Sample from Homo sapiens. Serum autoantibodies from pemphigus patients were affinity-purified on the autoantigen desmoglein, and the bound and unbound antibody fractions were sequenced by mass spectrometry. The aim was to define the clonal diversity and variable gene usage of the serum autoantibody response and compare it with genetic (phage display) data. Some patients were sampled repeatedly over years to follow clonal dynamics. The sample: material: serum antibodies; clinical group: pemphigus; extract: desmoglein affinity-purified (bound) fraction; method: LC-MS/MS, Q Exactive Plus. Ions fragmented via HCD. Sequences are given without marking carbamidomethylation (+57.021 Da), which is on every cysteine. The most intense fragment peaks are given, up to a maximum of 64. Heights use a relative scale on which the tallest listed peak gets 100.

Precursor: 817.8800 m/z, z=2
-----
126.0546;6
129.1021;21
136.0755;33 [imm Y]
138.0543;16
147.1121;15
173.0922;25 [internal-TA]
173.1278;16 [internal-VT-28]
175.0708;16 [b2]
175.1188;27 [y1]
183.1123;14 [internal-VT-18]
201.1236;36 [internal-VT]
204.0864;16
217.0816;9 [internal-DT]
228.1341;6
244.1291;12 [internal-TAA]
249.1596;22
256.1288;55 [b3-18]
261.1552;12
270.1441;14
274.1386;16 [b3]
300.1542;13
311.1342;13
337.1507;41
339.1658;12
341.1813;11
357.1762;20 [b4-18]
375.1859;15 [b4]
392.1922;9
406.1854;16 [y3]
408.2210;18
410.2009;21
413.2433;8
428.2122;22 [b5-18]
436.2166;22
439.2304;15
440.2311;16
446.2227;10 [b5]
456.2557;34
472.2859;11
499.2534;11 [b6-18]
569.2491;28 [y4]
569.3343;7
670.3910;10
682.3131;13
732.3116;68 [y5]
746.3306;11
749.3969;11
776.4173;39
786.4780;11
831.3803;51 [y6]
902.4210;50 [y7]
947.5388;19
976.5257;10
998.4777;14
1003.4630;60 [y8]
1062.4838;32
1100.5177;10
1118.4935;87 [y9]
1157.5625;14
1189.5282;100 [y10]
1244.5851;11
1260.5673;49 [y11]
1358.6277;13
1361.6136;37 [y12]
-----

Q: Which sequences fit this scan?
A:
- SSVTAADTAVYYCAR	very high

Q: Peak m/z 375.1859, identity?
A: The ion at m/z 375.1859 is b4, corresponding to the first 4 residues (SSVT), charge 1+.

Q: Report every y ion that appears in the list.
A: y1, y3, y4, y5, y6, y7, y8, y9, y10, y11 and y12.

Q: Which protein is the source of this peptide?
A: Immunoglobulin heavy variable 4-4 (IGHV4-4, A0A075B6R2), residues 103 to 117; it is shared, with other genes numbering 8.

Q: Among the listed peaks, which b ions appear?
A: b2, b3, b4 and b5.